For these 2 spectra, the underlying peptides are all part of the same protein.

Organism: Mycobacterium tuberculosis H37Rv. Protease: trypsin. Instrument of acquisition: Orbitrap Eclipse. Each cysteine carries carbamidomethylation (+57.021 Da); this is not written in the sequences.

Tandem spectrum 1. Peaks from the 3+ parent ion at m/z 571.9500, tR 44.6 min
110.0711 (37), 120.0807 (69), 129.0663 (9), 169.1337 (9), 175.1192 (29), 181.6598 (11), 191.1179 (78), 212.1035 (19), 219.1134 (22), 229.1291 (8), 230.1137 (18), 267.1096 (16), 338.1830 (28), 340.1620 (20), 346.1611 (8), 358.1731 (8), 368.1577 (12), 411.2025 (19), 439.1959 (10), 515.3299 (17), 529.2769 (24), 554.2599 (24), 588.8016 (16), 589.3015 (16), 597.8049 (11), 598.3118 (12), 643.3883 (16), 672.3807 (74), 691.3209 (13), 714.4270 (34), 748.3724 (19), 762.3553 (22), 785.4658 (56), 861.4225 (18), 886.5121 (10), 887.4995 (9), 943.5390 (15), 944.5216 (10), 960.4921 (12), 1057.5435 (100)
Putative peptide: AFATEHPVVAHSEYR
Confidence in the match: almost certain
Fragment assignments: y9+ (1057.5435); a2+ (191.1179); immonium F (120.0807); immonium H (110.0711); y1+ (175.1192); y2+ (338.1830); y9++ (529.2769); y4+ (554.2599); y6+ (762.3553); b2+ (219.1134); y13++ (748.3724); y7+ (861.4225); y10-H2O++ iso1 (589.3015); int EH (267.1096); y10-H2O++ (588.8016); y5+ (691.3209); int TEH (368.1577); y10++ iso1 (598.3118); y8+ (960.4921); y10++ (597.8049); int ATEH (439.1959); y5++ (346.1611)
Looks chimeric with: GAAGTAAQAAVVR, charge 2, m/z 571.82; its peaks: b2+ (129.0663); b5+ (358.1731); y5+ (515.3299); y6+ (643.3883); y7+ (714.4270); y8+ (785.4658); y9+ (886.5121); y10+ (943.5390)

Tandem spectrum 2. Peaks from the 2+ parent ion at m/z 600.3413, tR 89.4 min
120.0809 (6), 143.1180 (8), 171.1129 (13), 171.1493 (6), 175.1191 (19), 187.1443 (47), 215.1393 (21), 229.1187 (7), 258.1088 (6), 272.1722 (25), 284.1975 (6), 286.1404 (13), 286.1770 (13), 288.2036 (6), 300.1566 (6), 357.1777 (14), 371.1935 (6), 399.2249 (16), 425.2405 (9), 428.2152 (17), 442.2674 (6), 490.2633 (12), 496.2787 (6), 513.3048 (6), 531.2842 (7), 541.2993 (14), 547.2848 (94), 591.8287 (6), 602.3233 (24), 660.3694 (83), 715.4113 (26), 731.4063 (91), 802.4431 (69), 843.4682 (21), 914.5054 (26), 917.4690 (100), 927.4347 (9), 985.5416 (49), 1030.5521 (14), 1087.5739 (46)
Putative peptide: TLAAQLANELR
Confidence in the match: almost certain
Fragment assignments: y9+ (985.5416); a2+ (187.1443); y6+ (715.4113); y8+ (914.5054); y5+ (602.3233); b2+ (215.1393); y7+ (843.4682); y1+ (175.1191); int LANE (428.2152); y10-NH3++ (541.2993); int NEL (357.1777); b3+ (286.1770); y4+ (531.2842); y2+ (288.2036); parent-NH3++ (591.8287)
Looks chimeric with: LGLDAALGSIDR, charge 2, m/z 600.83; its peaks: b2+ (171.1129); b3+ (284.1975); b4+ (399.2249); y4+ (490.2633); y5+ (547.2848); y6+ (660.3694); y7+ (731.4063); y8+ (802.4431); y9+ (917.4690); y10+ (1030.5521); y11+ (1087.5739)

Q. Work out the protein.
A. UvrABC system protein B (uvrB, P9WFC7).

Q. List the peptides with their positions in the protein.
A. AFATEHPVVAHSEYR (2-16), TLAAQLANELR (91-101).

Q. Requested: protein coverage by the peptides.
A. The peptides cover 26 of the 719 residues, i.e. 4%.